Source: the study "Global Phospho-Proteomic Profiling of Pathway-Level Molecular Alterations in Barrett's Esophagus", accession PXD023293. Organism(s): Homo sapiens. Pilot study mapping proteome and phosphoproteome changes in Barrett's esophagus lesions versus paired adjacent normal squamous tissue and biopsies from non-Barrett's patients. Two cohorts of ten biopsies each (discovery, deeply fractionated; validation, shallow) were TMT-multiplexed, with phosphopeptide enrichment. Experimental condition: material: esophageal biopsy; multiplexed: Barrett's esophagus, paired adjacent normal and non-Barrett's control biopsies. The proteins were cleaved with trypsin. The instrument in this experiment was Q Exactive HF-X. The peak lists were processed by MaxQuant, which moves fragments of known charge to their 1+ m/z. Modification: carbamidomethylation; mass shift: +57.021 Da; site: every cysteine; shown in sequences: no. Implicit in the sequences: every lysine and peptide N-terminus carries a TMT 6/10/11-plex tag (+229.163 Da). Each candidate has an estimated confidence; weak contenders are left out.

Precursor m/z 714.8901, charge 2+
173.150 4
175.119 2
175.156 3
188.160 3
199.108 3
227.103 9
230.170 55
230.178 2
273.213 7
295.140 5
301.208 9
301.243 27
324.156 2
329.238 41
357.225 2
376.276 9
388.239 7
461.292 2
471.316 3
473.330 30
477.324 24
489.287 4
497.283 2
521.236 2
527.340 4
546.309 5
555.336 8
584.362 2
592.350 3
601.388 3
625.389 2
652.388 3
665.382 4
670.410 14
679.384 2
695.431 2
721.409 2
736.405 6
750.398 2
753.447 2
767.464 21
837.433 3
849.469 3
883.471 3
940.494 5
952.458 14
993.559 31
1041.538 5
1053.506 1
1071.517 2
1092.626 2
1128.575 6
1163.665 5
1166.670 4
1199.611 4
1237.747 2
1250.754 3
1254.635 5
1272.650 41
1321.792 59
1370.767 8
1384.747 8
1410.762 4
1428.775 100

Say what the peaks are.
1428.775 is p | 230.170 is intact tag | 477.324 is y_2 | 952.458 is b_8 | 301.208 is b_1 | 376.276 is y_1 | 273.213 is a_1 | 388.239 is b_2 | 1128.575 is y_9 | 736.405 is y_5 | 546.309 is b_4 | 940.494 is y_7 | 1041.538 is y_8 | 489.287 is b_3 | 837.433 is b_7 | 883.471 is y_6 | 592.350 is y_3 | 679.384 is y_4 | 461.292 is a_3 | 750.398 is b_6 | 1053.506 is b_9

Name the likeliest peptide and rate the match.
ASTGFGSN(+0.98)TK (confidence 0.99)